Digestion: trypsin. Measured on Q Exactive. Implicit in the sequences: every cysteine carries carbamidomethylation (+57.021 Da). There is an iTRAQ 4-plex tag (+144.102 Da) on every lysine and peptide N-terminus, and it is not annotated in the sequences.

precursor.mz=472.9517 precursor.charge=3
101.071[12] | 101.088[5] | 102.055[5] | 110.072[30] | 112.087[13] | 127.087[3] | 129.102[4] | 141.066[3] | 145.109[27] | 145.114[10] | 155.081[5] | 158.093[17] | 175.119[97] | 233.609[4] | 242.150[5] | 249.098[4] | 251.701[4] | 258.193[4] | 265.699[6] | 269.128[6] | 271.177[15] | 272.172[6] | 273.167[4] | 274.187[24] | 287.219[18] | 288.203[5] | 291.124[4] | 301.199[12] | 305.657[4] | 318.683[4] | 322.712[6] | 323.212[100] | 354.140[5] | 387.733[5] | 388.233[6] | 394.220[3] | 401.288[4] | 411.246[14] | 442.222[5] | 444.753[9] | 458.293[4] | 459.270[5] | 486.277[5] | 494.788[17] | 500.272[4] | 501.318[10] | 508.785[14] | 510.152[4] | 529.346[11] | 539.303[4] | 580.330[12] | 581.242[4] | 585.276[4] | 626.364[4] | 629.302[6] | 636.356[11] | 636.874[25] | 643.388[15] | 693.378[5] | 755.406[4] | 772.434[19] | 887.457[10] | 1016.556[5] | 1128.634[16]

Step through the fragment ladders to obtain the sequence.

The precursor at m/z 472.9517 with charge 3+ has a neutral mass of 1415.833 Da.

y ladder, starting at 19.018 for water plus a proton, read from the C-terminus:
y1 175.119: +156.101 = R
y2 288.203: +113.084 = L/I
y3 401.288: +113.085 = L/I
y? 529.346: +128.058 = maybe Q, or A + G; order not shown
y? 643.388: +114.042 = N
y? 772.434: +129.046 = E
y? 887.457: +115.023 = D
MH+ exceeds the last y ion by 529.38, corresponding to maybe K(+144.10) + L/I, after taking off the terminal +144.10; order not shown

b series, read from the N-terminus, beginning at a proton (1.007):
b1 258.193: +257.186 = L/I with the terminal +144.10
b? 1016.556: +758.363 = a stretch of undetermined residues
Spacing between the final b ion and MH+ minus water: 382.27 = a stretch of undetermined residues

Across the two ladders, b 258.193 to the complement of y 887.457: 272.20 = K(+144.10)

Result: LKDEN{128.058}LLR, incomplete where a mass is shown. Each L may be isoleucine.

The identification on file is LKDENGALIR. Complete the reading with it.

- GA: calculated 128.059, observed 128.058
Peptide mass: 1415.834 Da (calculated).

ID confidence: near certain
Peak identities: 102.055 [E immonium] | 112.087 [R-NH3 immonium] | 145.109 [intact tag] | 158.093 [y1-NH3] | 175.119 [y1] | 242.150 [int(GAL)] | 258.193 [b1] | 265.699 [b2^2] | 271.177 [y2-NH3] | 288.203 [y2] | 323.212 [b3^2] | 387.733 [b4^2] | 388.233 [int(KD)] | 401.288 [y3] | 444.753 [b5^2] | 500.272 [b7-NH3^2] | 508.785 [b7^2] | 529.346 [y5] | 580.330 [y9^2] | 626.364 [y6-NH3] | 643.388 [y6] | 755.406 [y7-NH3] | 772.434 [y7] | 887.457 [y8] | 1016.556 [b7]